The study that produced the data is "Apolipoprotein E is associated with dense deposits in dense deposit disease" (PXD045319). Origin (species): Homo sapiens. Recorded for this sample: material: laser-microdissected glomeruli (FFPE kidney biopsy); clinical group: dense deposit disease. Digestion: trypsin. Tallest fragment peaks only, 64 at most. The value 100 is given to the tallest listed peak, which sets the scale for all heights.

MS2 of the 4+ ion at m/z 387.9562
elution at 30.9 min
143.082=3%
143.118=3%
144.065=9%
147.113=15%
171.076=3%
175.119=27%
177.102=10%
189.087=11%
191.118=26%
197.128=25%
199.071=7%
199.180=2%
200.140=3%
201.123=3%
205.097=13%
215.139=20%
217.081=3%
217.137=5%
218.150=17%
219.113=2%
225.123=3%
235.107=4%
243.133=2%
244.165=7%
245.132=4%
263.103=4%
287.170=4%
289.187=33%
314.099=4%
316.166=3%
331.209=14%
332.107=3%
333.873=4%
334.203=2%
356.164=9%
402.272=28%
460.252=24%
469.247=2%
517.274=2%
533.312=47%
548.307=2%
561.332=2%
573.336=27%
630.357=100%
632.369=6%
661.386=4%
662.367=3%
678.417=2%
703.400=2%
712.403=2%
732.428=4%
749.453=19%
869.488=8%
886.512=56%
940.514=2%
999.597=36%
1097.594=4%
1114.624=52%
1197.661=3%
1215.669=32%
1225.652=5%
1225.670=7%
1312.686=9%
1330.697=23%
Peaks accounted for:
175.119  y1 +R
678.417  y5
749.453  y6 +A
886.512  y7 +H
999.597  y8 +I
333.873  y8^3
1114.624  y9 +D
1215.669  y10 +T
1330.697  y11 +D
219.113  b2 +AF
548.307  y4-NH3
661.386  y5-NH3
732.428  y6-NH3
869.488  y7-NH3
1097.594  y9-NH3
1197.661  y10-H2O
1312.686  y11-H2O
191.118  a2
314.099  int DTD-H2O
332.107  int DTD
Candidates, best first:
1) AFDTDIHALRPHR - 99%
Backbone bonds with an ion: 8 of 12
From protein: Histidine ammonia-lyase (HAL, P42357)
Protein's organism: Homo sapiens
Measured neutral mass: 1547.796 Da
Order not fixed by the main ion series: A1-F2, L9-H12